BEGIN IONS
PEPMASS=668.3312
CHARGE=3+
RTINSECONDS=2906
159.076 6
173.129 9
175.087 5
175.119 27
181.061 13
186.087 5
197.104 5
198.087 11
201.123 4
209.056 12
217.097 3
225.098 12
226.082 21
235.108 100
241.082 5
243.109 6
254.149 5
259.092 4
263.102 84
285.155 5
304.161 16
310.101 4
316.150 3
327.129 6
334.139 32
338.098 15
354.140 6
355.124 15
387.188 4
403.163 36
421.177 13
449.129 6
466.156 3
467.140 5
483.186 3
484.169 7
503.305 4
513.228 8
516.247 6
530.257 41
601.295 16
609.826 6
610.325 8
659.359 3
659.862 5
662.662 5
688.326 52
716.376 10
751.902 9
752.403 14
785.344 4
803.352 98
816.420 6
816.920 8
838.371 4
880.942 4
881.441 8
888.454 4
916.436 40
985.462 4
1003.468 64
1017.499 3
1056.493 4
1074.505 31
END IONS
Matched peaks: 175.12: y1, 225.10: b2-H2O, 226.08: b2-NH3, 243.11: b2, 354.14: b3-H2O, 355.12: b3-NH3, 483.19: b4-H2O, 484.17: b4-NH3, 503.31: y4, 609.83: y11++, 610.33: y11++ 13C, 659.36: y12++, 659.86: y12++ 13C, 662.66: precursor-NH3+++, 716.38: y13++, 751.90: y14++, 752.40: y14++ 13C, 785.34: b7, 816.42: y15++, 816.92: y15++ 13C, 838.37: b8-H2O, 880.94: y16++, 888.45: y8-NH3, 1017.50: y9-NH3
Best candidate: QNEEANVALETATEATRR (high, 90%)
Chemical formula: C80H135N27O33
Theoretical neutral mass: 2001.9716 Da
Precursor mass error: +0.1 ppm
Neutral mass: 2001.972 Da
Stretches of unproven order: Q1-N2, A8-E14, A15-R17
Looks chimeric with: DFASIDSAPEER, charge 2, m/z 668.80; its peaks: 263.10: b2, 304.16: y2, 334.14: b3, 530.26: y4, 601.30: y5, 688.33: y6, 803.35: y7, 916.44: y8, 1003.47: y9, 1074.51: y10

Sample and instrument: The sample analysed here came from Microbacterium sp. The peptides come from proteins digested with trypsin. The instrument used was Q Exactive HF.